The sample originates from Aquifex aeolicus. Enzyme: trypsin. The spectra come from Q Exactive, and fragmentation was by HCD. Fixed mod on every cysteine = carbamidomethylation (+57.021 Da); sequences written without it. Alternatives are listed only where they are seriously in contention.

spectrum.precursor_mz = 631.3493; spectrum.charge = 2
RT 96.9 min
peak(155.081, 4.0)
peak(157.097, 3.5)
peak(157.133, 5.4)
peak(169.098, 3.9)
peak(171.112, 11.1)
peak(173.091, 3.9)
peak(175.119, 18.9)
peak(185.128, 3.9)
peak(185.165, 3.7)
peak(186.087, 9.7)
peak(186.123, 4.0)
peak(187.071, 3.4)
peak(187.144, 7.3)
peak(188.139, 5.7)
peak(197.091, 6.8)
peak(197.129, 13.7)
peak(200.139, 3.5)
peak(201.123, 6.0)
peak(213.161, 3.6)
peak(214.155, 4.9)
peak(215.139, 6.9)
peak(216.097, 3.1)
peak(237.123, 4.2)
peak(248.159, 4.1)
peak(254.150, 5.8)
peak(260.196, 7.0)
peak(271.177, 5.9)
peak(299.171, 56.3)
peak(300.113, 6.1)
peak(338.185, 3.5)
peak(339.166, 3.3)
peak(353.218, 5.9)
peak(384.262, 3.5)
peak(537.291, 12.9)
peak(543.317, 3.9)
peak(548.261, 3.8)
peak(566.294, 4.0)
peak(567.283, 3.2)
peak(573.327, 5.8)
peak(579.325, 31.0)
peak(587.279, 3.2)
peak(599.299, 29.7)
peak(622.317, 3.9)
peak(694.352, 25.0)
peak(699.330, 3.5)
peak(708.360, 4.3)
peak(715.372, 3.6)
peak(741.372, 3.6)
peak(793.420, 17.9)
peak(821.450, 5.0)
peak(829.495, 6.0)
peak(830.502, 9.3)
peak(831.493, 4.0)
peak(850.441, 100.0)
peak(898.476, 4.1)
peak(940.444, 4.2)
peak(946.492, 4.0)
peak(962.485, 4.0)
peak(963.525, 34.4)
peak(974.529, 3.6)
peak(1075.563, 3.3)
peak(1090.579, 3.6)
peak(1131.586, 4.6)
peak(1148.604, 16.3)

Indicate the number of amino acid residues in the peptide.
Peptide length = 12 residues.

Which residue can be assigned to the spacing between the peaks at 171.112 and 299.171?
Between the peaks lies a gap of 128.059, matching glutamine (Q), for which the residue mass is 128.059.

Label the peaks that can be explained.
157.097 -> internal-GV | 157.133 -> internal-AL-CO | 171.112 -> b(2) | 175.119 -> y(1) | 185.128 -> internal-AL | 186.087 -> internal-GQ | 271.177 -> a(3) | 299.171 -> b(3) | 338.185 -> y(2) | 339.166 -> y(6)-NH3(2+) | 537.291 -> y(10)-H2O(2+) | 566.294 -> y(11)-NH3(2+) | 579.325 -> y(5) | 694.352 -> y(6) | 793.420 -> y(7) | 850.441 -> y(8) | 946.492 -> y(9)-NH3 | 963.525 -> y(9) | 1131.586 -> y(11)-NH3 | 1148.604 -> y(11)

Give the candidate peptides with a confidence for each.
{"IGQIGVDGALYR": "99%"}

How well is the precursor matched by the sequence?
Theoretical m/z = 631.3486, thus error = +1.1 ppm.

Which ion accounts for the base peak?
Ion y(8) is the peak at m/z 850.441: the last 8 residues (GVDGALYR), charge 1+.

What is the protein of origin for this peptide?
3-isopropylmalate dehydratase large subunit (leuC, O67078), residues 182 to 193.

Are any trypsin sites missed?
No missed sites.